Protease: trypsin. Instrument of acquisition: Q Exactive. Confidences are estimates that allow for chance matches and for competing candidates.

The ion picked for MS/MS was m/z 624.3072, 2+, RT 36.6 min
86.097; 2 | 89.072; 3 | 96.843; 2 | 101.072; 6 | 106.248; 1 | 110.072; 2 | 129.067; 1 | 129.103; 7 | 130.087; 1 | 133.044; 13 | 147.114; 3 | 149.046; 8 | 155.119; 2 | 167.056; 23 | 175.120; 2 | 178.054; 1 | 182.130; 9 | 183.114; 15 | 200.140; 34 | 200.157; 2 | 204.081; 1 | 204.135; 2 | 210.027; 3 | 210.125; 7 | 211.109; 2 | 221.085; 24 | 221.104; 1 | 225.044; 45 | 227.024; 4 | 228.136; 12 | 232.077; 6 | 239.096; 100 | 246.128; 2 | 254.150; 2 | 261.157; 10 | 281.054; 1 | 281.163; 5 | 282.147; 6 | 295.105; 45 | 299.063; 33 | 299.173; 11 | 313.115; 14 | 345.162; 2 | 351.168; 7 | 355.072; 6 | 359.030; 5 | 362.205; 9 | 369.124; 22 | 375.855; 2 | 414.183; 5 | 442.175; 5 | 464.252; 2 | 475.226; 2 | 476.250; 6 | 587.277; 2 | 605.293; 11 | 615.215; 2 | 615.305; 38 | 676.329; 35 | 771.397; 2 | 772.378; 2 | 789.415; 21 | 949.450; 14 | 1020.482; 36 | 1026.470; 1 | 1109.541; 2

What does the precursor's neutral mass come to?
Taking the proton mass 1.00728 off the m/z and then multiplying by 2 gives 1246.600 Da.

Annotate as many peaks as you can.
y1 147.11 | y2 204.14 | y3 261.16 | y4 362.21 | y5 476.25 | y6 605.29 | y7 676.33 | y8 789.42 | y9 949.45 | y9++ 475.23 | y10 1020.48 | b2 228.14 | b3 299.17 | b7 772.38 | y1-H2O 129.10 | y1-NH3 130.09 | y6-H2O 587.28 | y8-H2O 771.40 | b2-H2O 210.13 | b2-NH3 211.11 | b3-H2O 281.16 | b3-NH3 282.15 | b4-NH3 442.18 | b10-H2O 1026.47 | a1 101.07 | a2 200.14 | precursor-H2O++ 615.31 | internal AC[+57.0215]-CO 204.08 | internal AC[+57.0215] 232.08 | internal AC[+57.0215]L 345.16 | immonium L/I 86.10 | immonium C(cam) 133.04

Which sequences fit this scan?
#1 QVAC[+57.0215]LAENTGGK	0.99

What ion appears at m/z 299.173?
The m/z 299.173 peak is b3, meaning the first 3 residues (QVA), charge 1+.

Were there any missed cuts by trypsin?
No missed cleavages.

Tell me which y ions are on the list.
y1, y2, y3, y4, y5, y6, y7, y8, y9 and y10.